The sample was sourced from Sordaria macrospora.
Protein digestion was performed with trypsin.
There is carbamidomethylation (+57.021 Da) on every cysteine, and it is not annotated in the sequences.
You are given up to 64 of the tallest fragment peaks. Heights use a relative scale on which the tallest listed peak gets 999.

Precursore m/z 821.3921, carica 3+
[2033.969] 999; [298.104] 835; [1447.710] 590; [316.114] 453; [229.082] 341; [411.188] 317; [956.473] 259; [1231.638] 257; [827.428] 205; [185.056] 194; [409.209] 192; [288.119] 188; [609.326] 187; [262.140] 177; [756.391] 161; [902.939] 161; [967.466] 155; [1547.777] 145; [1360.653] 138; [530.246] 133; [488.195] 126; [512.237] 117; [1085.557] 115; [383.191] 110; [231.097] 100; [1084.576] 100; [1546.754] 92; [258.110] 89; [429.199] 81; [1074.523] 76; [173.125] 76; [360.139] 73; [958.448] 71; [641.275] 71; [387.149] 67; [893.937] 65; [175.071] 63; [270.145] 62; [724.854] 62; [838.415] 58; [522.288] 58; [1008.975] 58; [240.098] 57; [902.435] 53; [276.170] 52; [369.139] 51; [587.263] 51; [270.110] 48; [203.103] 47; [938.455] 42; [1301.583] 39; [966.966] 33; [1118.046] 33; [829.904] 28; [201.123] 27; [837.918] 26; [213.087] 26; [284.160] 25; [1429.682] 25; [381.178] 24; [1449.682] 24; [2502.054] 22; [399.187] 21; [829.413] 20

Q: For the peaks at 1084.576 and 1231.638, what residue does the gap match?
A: The gap amounts to 147.062; the matching residue is phenylalanine (F) at residue mass 147.068.

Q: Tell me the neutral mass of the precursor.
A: From (m/z − 1.00728) × 3 we get 2461.154 Da.

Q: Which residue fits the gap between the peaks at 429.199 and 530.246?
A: The difference is 101.047, which corresponds to threonine (T), residue mass 101.048.

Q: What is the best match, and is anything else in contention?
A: (+42.01)-ADSLTEEQVSEFKEAFSLFDK (0.99)

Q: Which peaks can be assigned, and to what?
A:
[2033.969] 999 y17; [298.104] 835 b3-H2O; [1447.710] 590 y12; [316.114] 453 b3; [229.082] 341 b2; [411.188] 317 b4-H2O; [956.473] 259 y8; [1231.638] 257 y10; [827.428] 205 y7; [185.056] 194 none; [409.209] 192 y3; [288.119] 188 a3; [609.326] 187 y5; [262.140] 177 y2; [756.391] 161 y6; [902.939] 161 none; [967.466] 155 none; [1547.777] 145 none; [1360.653] 138 none; [530.246] 133 b5; [488.195] 126 internal TEEQ; [512.237] 117 b5-H2O; [1085.557] 115 none; [383.191] 110 none; [231.097] 100 internal TE; [1084.576] 100 y9; [1546.754] 92 none; [258.110] 89 internal EQ; [429.199] 81 b4; [1074.523] 76 none; [173.125] 76 none; [360.139] 73 internal TEE; [958.448] 71 y16-NH3 2+; [641.275] 71 b6-H2O; [387.149] 67 internal EEQ; [893.937] 65 y15-NH3 2+; [175.071] 63 none; [270.145] 62 none; [724.854] 62 none; [838.415] 58 none; [522.288] 58 y4; [1008.975] 58 y17-NH3 2+; [240.098] 57 internal EQ-H2O; [902.435] 53 y15 2+; [276.170] 52 internal FK; [369.139] 51 internal EEQ-H2O; [587.263] 51 none; [270.110] 48 none; [203.103] 47 internal TE-CO; [938.455] 42 y8-H2O; [1301.583] 39 none; [966.966] 33 y16 2+; [1118.046] 33 none; [829.904] 28 none; [201.123] 27 internal SL; [837.918] 26 y14 2+; [213.087] 26 internal TE-H2O; [284.160] 25 none; [1429.682] 25 y12-H2O; [381.178] 24 none; [1449.682] 24 none; [2502.054] 22 none; [399.187] 21 none; [829.413] 20 y14-NH3 2+

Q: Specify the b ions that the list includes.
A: b2, b3, b4 and b5.